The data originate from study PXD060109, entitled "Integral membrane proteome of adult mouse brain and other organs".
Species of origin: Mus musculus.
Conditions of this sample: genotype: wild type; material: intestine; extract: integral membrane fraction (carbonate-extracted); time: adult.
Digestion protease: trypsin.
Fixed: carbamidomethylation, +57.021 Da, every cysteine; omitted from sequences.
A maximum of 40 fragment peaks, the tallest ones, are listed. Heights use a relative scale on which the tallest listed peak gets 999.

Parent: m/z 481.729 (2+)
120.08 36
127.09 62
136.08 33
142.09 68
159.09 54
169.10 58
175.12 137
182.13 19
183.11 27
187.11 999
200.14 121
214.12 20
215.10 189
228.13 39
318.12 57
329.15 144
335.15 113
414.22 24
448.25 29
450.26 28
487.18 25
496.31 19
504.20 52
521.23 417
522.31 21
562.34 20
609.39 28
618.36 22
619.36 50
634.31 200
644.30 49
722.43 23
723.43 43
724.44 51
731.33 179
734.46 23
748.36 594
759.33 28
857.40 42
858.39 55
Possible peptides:
* DVNLWCR: 99%
Molecular formula: C41H63N13O12S
Theoretical neutral mass: 961.4440 Da
Intensity explained: 79%
Backbone bonds with an ion: 5 of 6
Order not fixed by the main ion series: D1-V2
Marked peaks: a2 at 187.11, y5 at 748.36, y3 at 521.23, y4 at 634.31, b2 at 215.10, y5-NH3 at 731.33, b3 at 329.15, y1 at 175.12, internal NL-CO at 200.14, y2 at 335.15, y2-NH3 at 318.12, Imm-W at 159.09, y3-NH3 at 504.20, internal NL at 228.13, internal VN at 214.12